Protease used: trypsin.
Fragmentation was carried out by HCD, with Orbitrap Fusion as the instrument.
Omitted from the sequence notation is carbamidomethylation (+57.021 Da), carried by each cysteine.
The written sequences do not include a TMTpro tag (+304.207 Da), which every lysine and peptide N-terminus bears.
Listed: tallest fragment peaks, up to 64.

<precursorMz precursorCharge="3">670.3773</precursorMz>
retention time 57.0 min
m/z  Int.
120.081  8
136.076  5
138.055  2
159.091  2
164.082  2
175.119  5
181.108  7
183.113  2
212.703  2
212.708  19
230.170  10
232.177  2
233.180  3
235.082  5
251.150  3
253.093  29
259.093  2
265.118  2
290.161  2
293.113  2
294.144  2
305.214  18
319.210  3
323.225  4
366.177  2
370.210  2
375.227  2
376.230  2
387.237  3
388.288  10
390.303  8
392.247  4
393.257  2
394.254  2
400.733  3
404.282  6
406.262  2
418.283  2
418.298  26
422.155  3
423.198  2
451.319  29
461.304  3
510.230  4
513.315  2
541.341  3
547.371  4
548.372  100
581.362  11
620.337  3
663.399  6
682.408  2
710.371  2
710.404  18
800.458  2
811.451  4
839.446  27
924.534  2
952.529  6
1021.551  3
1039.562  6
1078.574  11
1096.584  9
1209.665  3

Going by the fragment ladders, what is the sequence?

The uncharged mass of the precursor at m/z 670.3773 (3+) is 2008.110 Da.

y ions read from the C-terminal end; the starting point is water plus a proton (19.018):
y1 451.319: +432.301 = K(+304.21)
y2 548.372: +97.053 = P
y3 663.399: +115.027 = D
y4 800.458: +137.059 = H
Difference between MH+ and the last y ion: 1208.66 = unidentified residues

Beginning at a proton (1.007), read the b ions from the N-terminus:
b1 418.298: +417.291 = L/I with the terminal +304.21
b2 581.362: +163.064 = Y
b3 710.404: +129.042 = E
b4 839.446: +129.042 = E
b5 952.529: +113.083 = L/I
b6 1039.562: +87.033 = S
b7 1096.584: +57.022 = G
b8 1209.665: +113.081 = L/I

Peptide: IYEELSGIHDPK | calculated mass: 2008.113 Da. The mass differences alone cannot distinguish L from I.

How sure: 99%
Peaks accounted for: 136.076 immonium Y, 251.150 internal IH, 253.093 internal HD, 259.093 internal EE, 265.118 internal YE-CO, 293.113 internal YE, 305.214 whole tag, 366.177 internal IHD, 390.303 a1, 400.733 y4++, 418.298 b1, 422.155 internal YEE, 423.198 internal GIHD, 451.319 y1, 548.372 y2, 581.362 b2, 663.399 y3, 682.408 a3, 710.404 b3, 800.458 y4, 811.451 a4, 839.446 b4, 924.534 a5, 952.529 b5, 1021.551 b6-H2O, 1039.562 b6, 1078.574 b7-H2O, 1096.584 b7, 1209.665 b8